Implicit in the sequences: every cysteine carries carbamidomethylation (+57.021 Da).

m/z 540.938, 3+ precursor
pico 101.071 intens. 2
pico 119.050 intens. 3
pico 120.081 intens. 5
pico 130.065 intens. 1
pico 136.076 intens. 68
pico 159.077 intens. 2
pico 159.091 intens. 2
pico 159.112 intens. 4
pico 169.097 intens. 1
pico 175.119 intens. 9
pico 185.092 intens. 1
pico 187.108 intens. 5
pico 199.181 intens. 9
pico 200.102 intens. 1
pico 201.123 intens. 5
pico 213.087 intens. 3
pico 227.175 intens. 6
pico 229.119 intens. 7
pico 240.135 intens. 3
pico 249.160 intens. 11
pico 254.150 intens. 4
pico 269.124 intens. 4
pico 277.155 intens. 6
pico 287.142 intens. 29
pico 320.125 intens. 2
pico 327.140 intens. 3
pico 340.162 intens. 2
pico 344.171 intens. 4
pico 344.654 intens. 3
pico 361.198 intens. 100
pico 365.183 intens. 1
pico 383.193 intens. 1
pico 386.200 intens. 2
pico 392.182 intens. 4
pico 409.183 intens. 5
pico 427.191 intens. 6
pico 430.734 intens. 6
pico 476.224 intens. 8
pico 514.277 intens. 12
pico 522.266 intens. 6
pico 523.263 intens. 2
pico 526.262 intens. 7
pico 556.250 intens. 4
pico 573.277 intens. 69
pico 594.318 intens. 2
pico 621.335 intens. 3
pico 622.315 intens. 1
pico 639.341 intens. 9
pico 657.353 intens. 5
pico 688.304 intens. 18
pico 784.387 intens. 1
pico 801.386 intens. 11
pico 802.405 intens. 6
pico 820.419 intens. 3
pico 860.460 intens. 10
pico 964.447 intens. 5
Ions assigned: 361.198 (y2); 573.277 (y4); 136.076 (Y immonium); 287.142 (y4^2); 688.304 (y5); 801.386 (y6); 249.160 (internal LY-CO); 175.119 (y1); 639.341 (b7-H2O); 476.224 (y3); 229.119 (internal LD); 526.262 (b6-H2O); 802.405 (b8-H2O); 277.155 (internal LY); 187.108 (b2); 201.123 (internal LD-CO); 964.447 (y7); 657.353 (b7); 159.112 (a2); 344.171 (y2-NH3); 392.182 (internal YLD); 556.250 (y4-NH3); 820.419 (b8); 344.654 (y5^2); 213.087 (internal DP); 240.135 (b3-H2O); 386.200 (b4); 159.077 (internal SA); 159.091 (W immonium); 101.071 (Q immonium); 185.092 (internal DP-CO); 200.102 (internal AQ); 169.097 (b2-H2O)
Ranking: {"VSAQGTLYLDPDWR": 0.99}
Theoretical neutral mass: 1619.7944 Da | Backbone bonds with an ion: 9 of 13 | Precursor neutral mass: 1619.792 Da

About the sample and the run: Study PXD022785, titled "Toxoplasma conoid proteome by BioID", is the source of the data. The origin of the sample is Toxoplasma gondii RH. Experimental condition: strain: RH Δku80 TATi; material: tachyzoites; treatment: biotin; dose: 150 µM; time: 24 h; medium: ED1 medium in human foreskin fibroblasts; extract: streptavidin pulldown. Proteolysis: trypsin. Tandem mass spectra were obtained on Q Exactive.